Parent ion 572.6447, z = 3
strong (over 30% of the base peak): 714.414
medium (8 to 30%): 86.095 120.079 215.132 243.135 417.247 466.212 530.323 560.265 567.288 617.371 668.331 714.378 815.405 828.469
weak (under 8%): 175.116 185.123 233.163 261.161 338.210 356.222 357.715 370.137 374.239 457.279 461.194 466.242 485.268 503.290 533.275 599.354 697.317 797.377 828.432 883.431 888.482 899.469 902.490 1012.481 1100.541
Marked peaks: 86.095 immonium L/I, 120.079 immonium F, 175.116 y1, 243.135 b2, 261.161 int. LF, 338.210 b3-H2O, 356.222 b3, 357.715 y6++, 417.247 y3, 485.268 b4-H2O, 503.290 b4, 530.323 y4, 599.354 y5-H2O, 617.371 y5, 714.414 y6, 828.469 y7, 888.482 b8
Top candidate: ELLFLSNANPSLLER, 0.99
Molecular formula: C77H126N20O24
Intensity explained: 56%
Cleavages seen: 9 of 14
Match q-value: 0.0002
Organism: Homo sapiens

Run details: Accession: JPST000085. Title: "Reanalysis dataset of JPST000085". Taxonomy: Homo sapiens. Deep single-shot proteome profiling of a human induced pluripotent stem cell line using a two-meter monolithic silica C18 capillary column without prefractionation. There are no experimental groups; runs appear to be repeated analyses of three samples. Sample conditions: strain: 585A1 induced pluripotent stem cell line; material: cells. The sample was digested using trypsin. Instrument used: TripleTOF 5600.